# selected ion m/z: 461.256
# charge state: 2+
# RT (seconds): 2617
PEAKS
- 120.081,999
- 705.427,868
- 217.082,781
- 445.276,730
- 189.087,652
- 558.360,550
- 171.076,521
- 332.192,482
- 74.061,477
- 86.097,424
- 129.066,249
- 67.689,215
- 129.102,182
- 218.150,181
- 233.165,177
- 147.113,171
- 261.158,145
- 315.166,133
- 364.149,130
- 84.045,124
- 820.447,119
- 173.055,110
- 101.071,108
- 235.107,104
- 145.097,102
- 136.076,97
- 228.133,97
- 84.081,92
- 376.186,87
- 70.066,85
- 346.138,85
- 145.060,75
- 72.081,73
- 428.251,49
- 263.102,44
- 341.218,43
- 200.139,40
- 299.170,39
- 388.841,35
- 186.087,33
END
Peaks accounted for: 120.081 is immonium F, 705.427 is y6, 217.082 is b2, 445.276 is y4, 189.087 is a2, 558.360 is y5, 332.192 is y3, 74.061 is a1, 86.097 is immonium L/I, 129.102 is y1-H2O, 218.150 is y2, 233.165 is int FL-CO, 147.113 is y1, 261.158 is int FL, 315.166 is y3-NH3, 364.149 is b3, 820.447 is y7, 235.107 is int DF-CO, 228.133 is int LN, 84.081 is immonium K-NH3, 376.186 is int DFL, 346.138 is b3-H2O, 428.251 is y4-NH3, 263.102 is int DF, 341.218 is int LLN, 200.139 is y2-H2O, 299.170 is int LNA, 186.087 is int NA
Peptide call: TDFLLNAK
Estimated confidence: 99%
Modifications: none; Matched intensity: 82%; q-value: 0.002; Neutral mass: 920.497 Da

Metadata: Origin (species): Paramecium tetraurelia. The peptides come from proteins digested with trypsin. Acquisition instrument: timsTOF Pro 2.